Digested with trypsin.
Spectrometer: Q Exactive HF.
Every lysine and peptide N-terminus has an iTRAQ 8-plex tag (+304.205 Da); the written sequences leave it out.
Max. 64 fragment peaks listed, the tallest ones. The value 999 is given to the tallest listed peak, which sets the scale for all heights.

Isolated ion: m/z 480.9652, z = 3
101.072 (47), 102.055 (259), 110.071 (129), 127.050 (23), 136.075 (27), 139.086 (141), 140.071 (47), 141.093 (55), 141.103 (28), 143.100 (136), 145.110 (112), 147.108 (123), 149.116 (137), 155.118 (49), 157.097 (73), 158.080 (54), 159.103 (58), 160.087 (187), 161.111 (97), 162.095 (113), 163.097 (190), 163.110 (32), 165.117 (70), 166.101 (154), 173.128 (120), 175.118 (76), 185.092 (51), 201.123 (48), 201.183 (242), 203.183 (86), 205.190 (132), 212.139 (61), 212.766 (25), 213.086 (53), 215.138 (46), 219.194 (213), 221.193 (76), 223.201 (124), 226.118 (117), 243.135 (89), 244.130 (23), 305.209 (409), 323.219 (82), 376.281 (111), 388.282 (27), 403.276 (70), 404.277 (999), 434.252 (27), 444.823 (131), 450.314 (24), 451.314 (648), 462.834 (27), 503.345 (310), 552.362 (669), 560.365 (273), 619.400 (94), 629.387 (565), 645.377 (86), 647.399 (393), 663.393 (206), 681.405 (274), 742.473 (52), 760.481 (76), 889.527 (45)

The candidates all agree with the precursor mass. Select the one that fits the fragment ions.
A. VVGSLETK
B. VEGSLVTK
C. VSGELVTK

VVGSLETK, labeled A. Count the b and y ions that match: 9 for A, 4 for B and 4 for C.

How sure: secure
Peak labels:
y1	451.31
y2	552.36
y3	681.41
b1	404.28
b2	503.35
b3	560.37
b4	647.40
b5	760.48
b6	889.53
y3-18	663.39
b4-18	629.39
b5-18	742.47
a1	376.28
a4	619.40
int VG	157.10
int SL-28	173.13
int SL	201.12
Imm-E	102.06
whole tag	305.21